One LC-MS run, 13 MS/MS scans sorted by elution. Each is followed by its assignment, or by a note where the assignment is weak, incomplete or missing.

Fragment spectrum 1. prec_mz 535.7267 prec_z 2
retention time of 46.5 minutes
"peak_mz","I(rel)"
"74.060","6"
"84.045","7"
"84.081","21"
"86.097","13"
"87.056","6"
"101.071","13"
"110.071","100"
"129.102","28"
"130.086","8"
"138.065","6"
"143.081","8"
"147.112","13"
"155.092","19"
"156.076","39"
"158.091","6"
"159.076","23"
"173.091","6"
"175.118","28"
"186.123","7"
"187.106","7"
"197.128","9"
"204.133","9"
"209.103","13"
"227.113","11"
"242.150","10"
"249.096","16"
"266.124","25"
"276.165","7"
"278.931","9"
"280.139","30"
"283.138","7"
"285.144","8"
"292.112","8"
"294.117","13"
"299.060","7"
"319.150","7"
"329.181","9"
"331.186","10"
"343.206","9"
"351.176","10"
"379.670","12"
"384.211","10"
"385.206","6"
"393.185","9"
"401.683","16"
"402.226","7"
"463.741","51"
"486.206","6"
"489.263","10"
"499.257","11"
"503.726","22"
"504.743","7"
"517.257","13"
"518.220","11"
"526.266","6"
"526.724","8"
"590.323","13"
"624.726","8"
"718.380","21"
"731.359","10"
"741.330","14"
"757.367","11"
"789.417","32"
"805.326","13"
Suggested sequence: HQAGTM(ox)AMAH [25%]; alternatively HQAGTMAM(ox)AH [20%]
These differ only in where the modification sits.
Interpreted peaks (best match): 110.071 (immonium H); 156.076 (y1); 266.124 (b2); 503.726 (p-CH4SO²⁺); 249.096 (b2-NH3); 741.330 (y8-CH4SO); 209.103 (y2-H2O); 101.071 (immonium Q); 805.326 (y8); 227.113 (y2); 526.724 (p-H2O²⁺); 319.150 (b3-H2O); 84.045 (immonium Q-NH3); 74.060 (immonium T); 138.065 (y1-H2O)

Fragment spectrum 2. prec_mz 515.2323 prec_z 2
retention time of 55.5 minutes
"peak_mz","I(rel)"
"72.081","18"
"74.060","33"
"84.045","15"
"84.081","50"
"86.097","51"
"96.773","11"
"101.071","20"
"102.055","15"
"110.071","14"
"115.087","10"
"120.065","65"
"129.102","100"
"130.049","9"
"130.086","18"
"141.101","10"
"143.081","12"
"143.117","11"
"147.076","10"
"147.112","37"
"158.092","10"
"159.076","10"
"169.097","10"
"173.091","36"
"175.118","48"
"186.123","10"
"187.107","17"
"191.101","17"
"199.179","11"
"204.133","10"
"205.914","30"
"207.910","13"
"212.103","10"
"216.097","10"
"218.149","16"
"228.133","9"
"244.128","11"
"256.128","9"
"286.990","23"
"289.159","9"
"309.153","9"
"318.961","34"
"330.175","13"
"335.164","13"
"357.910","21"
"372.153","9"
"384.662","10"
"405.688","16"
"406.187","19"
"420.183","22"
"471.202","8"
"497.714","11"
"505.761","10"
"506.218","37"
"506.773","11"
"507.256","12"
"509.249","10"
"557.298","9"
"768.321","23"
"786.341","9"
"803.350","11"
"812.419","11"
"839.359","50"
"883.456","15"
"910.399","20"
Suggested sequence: SNHGLSGDAAT [55%]
Interpreted peaks: 120.065 (y1); 86.097 (immonium L/I); 839.359 (b9); 506.218 (p-H2O²⁺); 173.091 (y2-H2O); 74.060 (immonium T); 768.321 (b8); 420.183 (b9²⁺); 910.399 (b10); 191.101 (y2); 405.688 (y9-H2O²⁺); 102.055 (y1-H2O); 110.071 (immonium H); 244.128 (y3-H2O); 509.249 (b5); 384.662 (b8²⁺)

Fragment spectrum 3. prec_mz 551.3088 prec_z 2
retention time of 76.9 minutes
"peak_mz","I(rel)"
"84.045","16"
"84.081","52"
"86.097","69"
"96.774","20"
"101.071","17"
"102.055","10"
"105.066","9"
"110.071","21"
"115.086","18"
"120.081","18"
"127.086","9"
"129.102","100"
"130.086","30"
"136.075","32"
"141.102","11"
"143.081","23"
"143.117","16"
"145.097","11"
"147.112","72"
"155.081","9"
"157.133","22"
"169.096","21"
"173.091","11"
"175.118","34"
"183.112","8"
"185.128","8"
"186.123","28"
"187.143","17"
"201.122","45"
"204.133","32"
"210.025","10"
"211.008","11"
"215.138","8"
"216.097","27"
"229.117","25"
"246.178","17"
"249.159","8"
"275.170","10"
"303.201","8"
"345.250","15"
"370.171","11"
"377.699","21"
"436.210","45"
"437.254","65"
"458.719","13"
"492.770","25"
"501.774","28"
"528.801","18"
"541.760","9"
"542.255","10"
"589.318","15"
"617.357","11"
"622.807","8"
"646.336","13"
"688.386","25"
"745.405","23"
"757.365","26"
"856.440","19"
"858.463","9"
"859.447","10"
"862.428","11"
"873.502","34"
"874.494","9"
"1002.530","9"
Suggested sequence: VEK(cam)VEDVVK [50%]; alternatively VEKVE(cam)DVVK [10%]; alternatively VEKVED(cam)VVK [10%]
These differ only in where the modification sits.
Interpreted peaks (best match): 129.102 (y1-H2O); 147.112 (y1); 437.254 (y7²⁺); 84.081 (immonium K-NH3); 201.122 (a2); 873.502 (y7); 130.086 (y1-NH3); 501.774 (y8²⁺); 757.365 (b6); 492.770 (y8-H2O²⁺); 688.386 (y6); 229.117 (b2); 856.440 (b7); 246.178 (y2); 84.045 (immonium E-H2O); 589.318 (y5); 345.250 (y3); 102.055 (immonium E); 1002.530 (y8)

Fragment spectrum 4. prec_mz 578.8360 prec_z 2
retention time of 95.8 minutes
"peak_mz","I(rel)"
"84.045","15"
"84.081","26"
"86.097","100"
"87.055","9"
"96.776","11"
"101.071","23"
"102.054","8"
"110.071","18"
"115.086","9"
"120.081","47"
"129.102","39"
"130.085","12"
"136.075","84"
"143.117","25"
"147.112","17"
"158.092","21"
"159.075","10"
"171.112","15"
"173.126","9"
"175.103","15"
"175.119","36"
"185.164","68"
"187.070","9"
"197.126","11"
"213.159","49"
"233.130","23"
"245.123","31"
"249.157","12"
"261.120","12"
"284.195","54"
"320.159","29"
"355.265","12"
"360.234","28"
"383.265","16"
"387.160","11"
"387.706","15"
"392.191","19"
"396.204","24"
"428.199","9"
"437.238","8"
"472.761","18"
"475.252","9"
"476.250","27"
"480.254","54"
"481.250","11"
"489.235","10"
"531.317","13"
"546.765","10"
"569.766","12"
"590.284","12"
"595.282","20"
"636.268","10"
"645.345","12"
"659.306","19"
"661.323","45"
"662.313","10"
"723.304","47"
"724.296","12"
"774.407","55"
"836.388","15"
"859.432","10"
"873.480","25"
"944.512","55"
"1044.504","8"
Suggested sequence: VIAVLADDK(cam)R [75%]
Interpreted peaks: 86.097 (immonium L/I); 185.164 (a2); 774.407 (y6); 944.512 (y8); 284.195 (b3); 213.159 (b2); 661.323 (y5); 175.119 (y1); 360.234 (y2); 873.480 (y7); 143.117 (int. AV-CO); 158.092 (y1-NH3); 472.761 (y8²⁺); 383.265 (b4); 387.706 (y6²⁺); 171.112 (int. AV); 590.284 (y4); 159.075 (int. AD-CO); 187.070 (int. AD); 437.238 (y7²⁺)

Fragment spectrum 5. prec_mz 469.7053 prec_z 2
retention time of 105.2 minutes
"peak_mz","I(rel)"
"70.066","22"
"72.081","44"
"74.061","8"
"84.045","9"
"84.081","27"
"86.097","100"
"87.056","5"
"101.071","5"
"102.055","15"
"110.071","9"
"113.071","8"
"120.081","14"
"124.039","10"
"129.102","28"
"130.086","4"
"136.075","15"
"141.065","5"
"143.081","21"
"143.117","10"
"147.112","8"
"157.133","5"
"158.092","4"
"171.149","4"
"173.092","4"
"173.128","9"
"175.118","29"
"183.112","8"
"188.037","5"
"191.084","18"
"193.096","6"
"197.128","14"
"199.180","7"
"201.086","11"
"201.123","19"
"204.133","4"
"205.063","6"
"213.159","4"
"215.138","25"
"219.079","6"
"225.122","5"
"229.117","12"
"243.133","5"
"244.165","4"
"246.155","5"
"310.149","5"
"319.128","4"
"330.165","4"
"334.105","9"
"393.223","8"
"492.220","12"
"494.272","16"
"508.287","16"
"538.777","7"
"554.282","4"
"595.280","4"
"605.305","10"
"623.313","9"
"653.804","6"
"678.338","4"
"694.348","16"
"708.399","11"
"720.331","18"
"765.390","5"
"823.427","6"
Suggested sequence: SMDIAMDR [60%]
Interpreted peaks: 86.097 (immonium L/I); 175.118 (y1); 720.331 (y6); 191.084 (a2); 492.220 (y4); 605.305 (y5); 334.105 (b3); 219.079 (b2); 158.092 (y1-NH3)

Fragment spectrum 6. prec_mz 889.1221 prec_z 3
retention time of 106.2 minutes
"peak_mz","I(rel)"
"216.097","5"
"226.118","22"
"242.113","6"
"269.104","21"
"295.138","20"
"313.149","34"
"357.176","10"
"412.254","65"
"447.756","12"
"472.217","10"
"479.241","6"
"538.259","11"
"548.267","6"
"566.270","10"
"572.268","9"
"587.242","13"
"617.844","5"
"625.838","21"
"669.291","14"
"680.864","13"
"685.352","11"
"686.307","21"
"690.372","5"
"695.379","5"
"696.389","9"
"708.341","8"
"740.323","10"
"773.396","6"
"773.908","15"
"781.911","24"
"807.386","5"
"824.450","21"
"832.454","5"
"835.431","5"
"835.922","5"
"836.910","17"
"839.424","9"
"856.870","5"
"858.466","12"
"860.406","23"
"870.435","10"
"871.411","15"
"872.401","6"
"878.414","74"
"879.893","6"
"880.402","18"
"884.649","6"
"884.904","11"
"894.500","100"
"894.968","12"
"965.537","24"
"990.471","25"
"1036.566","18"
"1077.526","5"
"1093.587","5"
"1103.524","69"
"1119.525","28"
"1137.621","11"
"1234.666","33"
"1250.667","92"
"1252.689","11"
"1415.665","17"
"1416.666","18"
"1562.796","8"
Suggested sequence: MHPISPGSAPQPSQP(ox)TAAPTAAAAPPAK [40%]
Interpreted peaks: 894.500 (y10); 1250.667 (y14); 878.414 (b9); 1103.524 (b11); 412.254 (y4); 313.149 (int. QPS); 965.537 (y11); 781.911 (y17²⁺); 860.406 (b9-H2O); 226.118 (int. PQ); 269.104 (b2); 625.838 (y14²⁺); 295.138 (int. QPS-H2O); 1416.666 (b14+i); 1036.566 (y12); 1415.665 (b14); 680.864 (y15-H2O²⁺); 447.756 (y10²⁺); 538.259 (int. PQPSQ); 1137.621 (y13); 566.270 (b5); 357.176 (int. P(ox)TAA); 1562.796 (y17); 708.341 (b14²⁺); 479.241 (b4); 773.396 (y17-NH3²⁺); 242.113 (int. QP(ox)); 548.267 (b5-H2O); 216.097 (int. SQ); 807.386 (b8)

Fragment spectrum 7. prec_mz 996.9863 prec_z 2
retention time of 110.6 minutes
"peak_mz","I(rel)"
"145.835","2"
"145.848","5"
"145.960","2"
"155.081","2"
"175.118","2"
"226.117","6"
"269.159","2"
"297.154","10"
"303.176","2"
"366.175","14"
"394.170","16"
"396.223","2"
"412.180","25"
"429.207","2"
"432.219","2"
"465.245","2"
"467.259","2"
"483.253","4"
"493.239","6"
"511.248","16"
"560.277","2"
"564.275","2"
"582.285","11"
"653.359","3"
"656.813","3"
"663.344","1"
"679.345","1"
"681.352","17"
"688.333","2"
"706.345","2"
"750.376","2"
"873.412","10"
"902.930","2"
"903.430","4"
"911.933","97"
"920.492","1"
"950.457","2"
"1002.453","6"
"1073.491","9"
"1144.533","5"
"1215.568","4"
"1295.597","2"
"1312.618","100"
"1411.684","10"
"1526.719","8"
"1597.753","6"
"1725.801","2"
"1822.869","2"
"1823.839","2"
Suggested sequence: AVPGAADVPAAAEGQQQEQR [99%]
Interpreted peaks: 1312.618 (y12); 911.933 (y18²⁺); 412.180 (int. PGAAD); 681.352 (b8); 511.248 (int. PGAADV); 582.285 (b7); 297.154 (int. PGAA); 873.412 (y7); 1411.684 (y13); 1073.491 (y9); 1526.719 (y14); 1597.753 (y15); 1002.453 (y8); 226.117 (int. PGA); 1144.533 (y10); 903.430 (y18-NH3²⁺); 1215.568 (y11); 656.813 (y12²⁺); 653.359 (a8); 1295.597 (y12-NH3); 902.930 (y18-H2O²⁺); 467.259 (b6); 688.333 (y5); 1725.801 (y17); 706.345 (y13²⁺); 396.223 (b5); 303.176 (y2); 175.118 (y1); 1822.869 (y18); 432.219 (y3); 564.275 (b7-H2O); 560.277 (y4); 155.081 (int. PG); 663.344 (b8-H2O)

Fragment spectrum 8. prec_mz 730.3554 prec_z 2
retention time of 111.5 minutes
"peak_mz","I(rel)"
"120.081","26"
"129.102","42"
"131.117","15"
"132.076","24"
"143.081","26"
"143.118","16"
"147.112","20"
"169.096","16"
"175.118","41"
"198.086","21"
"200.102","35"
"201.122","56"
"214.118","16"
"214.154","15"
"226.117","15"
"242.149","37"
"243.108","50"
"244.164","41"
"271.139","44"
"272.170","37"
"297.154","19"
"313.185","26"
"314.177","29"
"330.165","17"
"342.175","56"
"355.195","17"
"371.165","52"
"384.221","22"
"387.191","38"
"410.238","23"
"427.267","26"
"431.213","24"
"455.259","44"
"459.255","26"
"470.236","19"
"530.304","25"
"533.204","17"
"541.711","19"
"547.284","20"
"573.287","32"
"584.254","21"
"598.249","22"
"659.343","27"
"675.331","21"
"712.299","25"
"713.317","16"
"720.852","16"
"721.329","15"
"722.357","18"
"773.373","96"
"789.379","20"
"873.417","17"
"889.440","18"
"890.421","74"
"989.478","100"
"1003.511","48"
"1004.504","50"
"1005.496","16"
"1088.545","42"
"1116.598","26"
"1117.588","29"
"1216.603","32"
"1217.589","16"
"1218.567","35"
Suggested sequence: unassigned

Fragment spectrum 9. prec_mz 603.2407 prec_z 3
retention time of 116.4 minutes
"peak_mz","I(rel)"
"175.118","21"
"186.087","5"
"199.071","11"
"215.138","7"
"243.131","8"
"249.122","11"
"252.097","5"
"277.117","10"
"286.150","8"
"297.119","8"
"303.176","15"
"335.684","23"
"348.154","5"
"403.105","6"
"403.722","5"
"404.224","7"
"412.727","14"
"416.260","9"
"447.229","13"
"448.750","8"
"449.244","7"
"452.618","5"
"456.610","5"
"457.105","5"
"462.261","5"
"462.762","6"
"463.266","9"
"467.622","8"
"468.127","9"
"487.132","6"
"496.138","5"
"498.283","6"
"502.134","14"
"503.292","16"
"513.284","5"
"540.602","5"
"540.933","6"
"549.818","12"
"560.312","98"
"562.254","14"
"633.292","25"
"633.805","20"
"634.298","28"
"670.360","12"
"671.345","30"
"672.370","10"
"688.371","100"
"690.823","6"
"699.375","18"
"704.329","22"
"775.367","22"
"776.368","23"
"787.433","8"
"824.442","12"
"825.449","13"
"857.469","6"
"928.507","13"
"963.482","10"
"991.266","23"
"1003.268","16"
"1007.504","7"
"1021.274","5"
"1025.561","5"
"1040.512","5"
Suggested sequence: FPSASDM(ox)ESVQGSIQR with an iron(III) ion in place of three protons (+52.911 Da); the site is not settled [35%]
Interpreted peaks: 688.371 (y6); 560.312 (y5); 671.345 (y6-NH3); 335.684 (y6-H2O²⁺); 175.118 (y1); 1003.268 (b9-H2O); 503.292 (y4); 303.176 (y2); 670.360 (y6-H2O); 416.260 (y3); 787.433 (y7); 286.150 (y2-NH3); 186.087 (int. QG); 1021.274 (b9)

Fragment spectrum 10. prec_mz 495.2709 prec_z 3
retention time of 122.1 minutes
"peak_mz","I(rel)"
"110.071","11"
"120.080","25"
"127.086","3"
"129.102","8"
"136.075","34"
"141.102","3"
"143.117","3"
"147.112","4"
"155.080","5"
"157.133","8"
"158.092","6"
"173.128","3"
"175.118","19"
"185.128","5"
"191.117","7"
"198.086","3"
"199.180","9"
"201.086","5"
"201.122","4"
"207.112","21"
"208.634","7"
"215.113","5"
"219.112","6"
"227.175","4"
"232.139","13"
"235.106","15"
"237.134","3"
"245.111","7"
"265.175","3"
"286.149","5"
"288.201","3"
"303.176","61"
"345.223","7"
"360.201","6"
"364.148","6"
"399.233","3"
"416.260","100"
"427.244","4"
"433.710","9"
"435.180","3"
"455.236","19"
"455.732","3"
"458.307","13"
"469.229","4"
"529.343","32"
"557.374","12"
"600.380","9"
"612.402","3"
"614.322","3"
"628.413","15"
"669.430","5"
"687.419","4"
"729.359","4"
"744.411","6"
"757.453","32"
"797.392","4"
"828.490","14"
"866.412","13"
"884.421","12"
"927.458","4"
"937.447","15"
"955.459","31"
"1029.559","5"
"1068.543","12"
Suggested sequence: YGATYAVLDILQR isolated at M+1 [85%]
Interpreted peaks: 416.260 (y3); 303.176 (y2); 136.075 (immonium Y); 529.343 (y4); 757.453 (y6); 207.112 (int. YA-CO); 175.118 (y1); 235.106 (int. YA); 199.180 (int. IL-CO); 208.634 (y3²⁺); 158.092 (y1-NH3); 286.149 (y2-NH3); 227.175 (int. IL); 265.175 (y4²⁺); 399.233 (y3-NH3)

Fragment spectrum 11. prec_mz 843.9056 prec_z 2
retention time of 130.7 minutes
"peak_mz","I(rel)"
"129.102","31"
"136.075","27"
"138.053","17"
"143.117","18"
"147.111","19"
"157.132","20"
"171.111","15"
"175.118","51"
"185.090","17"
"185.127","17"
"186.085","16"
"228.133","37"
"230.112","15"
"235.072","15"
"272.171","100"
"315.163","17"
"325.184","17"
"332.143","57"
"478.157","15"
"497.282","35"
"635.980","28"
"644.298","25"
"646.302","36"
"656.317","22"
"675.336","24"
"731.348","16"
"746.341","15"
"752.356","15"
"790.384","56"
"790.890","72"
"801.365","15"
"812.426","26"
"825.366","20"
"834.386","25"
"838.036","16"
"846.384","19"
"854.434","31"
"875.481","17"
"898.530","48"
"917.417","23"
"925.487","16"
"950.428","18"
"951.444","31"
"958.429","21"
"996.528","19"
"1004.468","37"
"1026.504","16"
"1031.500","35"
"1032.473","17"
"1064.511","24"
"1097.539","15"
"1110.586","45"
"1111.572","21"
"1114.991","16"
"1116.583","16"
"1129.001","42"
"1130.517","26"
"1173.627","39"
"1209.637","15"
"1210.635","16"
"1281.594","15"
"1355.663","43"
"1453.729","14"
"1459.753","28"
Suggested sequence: SM(ox)DQVNALRPLNPSE [99%]
Interpreted peaks: 332.143 (y3); 1110.586 (y10); 1355.663 (b12); 1031.500 (b9); 812.426 (y7); 656.317 (y6); 996.528 (y9); 925.487 (y8); 1210.635 (y11+i); 478.157 (b4); 1209.637 (y11); 235.072 (b2)

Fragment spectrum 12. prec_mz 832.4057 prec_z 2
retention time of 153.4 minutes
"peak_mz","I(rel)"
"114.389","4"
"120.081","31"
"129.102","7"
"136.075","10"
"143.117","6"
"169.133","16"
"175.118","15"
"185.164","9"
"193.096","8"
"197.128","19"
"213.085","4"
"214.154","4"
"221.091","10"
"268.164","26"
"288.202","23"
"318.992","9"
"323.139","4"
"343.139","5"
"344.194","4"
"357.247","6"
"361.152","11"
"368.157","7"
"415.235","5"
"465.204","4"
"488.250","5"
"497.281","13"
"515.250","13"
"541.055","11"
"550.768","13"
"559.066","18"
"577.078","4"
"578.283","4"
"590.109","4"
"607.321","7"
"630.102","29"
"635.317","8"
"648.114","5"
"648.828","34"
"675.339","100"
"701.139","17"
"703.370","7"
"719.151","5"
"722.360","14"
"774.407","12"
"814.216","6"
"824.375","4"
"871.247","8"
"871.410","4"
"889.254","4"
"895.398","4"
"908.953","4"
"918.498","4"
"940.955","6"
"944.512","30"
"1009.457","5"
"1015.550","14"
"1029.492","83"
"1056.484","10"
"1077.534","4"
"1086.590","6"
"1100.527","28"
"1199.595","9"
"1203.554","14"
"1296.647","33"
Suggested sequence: GYFPVAPNDTAQDIR [99%]
Interpreted peaks: 1029.492 (y9); 648.828 (y12²⁺); 1296.647 (y12); 120.081 (immonium F); 1100.527 (y10); 268.164 (int. PVA); 288.202 (y2); 197.128 (int. PV); 169.133 (int. PV-CO); 175.118 (y1); 722.360 (y13²⁺); 515.250 (y9²⁺); 550.768 (y10²⁺); 221.091 (b2); 136.075 (immonium Y); 1199.595 (y11); 193.096 (a2); 635.317 (b6); 703.370 (y6); 607.321 (a6); 368.157 (b3); 415.235 (int. FPVA); 344.194 (int. FPV)

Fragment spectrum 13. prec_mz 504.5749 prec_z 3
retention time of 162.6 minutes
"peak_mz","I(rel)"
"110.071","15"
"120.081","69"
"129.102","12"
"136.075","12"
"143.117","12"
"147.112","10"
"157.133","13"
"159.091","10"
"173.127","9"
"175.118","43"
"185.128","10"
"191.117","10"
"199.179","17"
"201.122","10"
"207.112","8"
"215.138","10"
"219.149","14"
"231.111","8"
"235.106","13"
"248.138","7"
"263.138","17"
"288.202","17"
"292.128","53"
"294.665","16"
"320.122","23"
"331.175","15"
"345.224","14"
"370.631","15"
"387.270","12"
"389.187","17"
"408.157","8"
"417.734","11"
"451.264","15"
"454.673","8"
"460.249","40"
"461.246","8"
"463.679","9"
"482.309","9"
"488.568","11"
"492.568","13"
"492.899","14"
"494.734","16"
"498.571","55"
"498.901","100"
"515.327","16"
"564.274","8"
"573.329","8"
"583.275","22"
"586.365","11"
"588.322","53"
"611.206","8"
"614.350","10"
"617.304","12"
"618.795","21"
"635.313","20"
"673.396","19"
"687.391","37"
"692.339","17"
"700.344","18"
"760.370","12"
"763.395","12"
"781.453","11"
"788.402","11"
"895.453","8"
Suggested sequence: QFAPEEVSAQVLR, carrying a calcium ion in place of two protons (+37.947 Da) at an undetermined site [90%]
Interpreted peaks: 498.901 (p-NH3³⁺); 120.081 (immonium F); 498.571 (p-H2O³⁺); 175.118 (y1); 583.275 (y10²⁺); 618.795 (y11²⁺); 673.396 (y6); 288.202 (y2); 389.187 (y10³⁺); 515.327 (y4); 387.270 (y3); 586.365 (y5); 611.206 (b5); 248.138 (a2)

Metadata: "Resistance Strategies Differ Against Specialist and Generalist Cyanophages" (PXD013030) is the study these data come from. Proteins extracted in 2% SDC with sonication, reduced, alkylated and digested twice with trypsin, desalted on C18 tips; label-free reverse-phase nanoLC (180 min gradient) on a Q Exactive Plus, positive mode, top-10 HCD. Experimental condition: organism: Synechococcus; treatment: cyanophage infection. Cleavage enzyme: trypsin. Dissociation method: HCD.